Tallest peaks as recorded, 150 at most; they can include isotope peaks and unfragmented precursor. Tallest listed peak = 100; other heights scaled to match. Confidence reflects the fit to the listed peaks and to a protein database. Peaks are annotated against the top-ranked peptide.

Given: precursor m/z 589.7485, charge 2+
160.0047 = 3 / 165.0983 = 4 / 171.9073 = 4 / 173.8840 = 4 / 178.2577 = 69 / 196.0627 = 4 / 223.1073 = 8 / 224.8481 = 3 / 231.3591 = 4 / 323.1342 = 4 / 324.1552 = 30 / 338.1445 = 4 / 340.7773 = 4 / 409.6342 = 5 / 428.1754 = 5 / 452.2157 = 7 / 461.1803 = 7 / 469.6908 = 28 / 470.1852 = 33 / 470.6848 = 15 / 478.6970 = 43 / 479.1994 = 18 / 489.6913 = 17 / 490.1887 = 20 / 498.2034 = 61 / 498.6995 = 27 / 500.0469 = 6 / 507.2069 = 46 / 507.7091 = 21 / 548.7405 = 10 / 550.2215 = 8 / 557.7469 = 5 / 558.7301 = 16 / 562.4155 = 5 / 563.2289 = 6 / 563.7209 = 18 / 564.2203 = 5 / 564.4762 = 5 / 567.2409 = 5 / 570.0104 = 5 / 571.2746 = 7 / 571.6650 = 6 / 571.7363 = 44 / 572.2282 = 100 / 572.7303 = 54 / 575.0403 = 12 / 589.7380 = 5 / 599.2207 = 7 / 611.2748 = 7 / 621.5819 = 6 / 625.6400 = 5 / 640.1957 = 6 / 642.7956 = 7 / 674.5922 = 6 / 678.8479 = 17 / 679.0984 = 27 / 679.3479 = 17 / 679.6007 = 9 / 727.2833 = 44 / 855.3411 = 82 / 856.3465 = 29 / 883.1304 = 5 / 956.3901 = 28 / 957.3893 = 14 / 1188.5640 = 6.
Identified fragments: y2 +GF (223.1073), y3 +T (324.1552), y4 +Q (452.2157), b5 (599.2207), b6 +Q (727.2833), b7 +Q (855.3411), b7++ (428.1754), b8 +T (956.3901), b8++ (478.6970), b9++ +G (507.2069), b8-H2O++ (469.6908), b8-NH3++ (470.1852), b9-H2O++ (498.2034), precursor-CH4SO++ (557.7469), internal EHA (338.1445), b8-NH3++ isotope (470.6848), b8++ isotope (479.1994), b9++ isotope (507.7091), b7 isotope (856.3465), b8 isotope (957.3893)
Peptide: M[Oxidation]EHANQQTGF
Posterior probability: 99%
Mods: oxidation on M1; Error: +0.2 ppm; Cleavages seen: 5 of 9; Order not shown by the fragments: M1-N5

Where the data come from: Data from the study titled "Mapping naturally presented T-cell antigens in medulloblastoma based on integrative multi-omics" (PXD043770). Species sampled: Homo sapiens. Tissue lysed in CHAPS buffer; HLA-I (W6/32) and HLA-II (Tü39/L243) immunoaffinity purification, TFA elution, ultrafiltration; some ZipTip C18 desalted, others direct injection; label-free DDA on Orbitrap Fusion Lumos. Recorded for this sample: material: brain tumor tissue; clinical group: medulloblastoma; extract: HLA class I immunoprecipitation (W6/32). Sample preparation did not include digestion with a protease. The instrument in this experiment was Orbitrap Fusion Lumos; ions were fragmented by CID.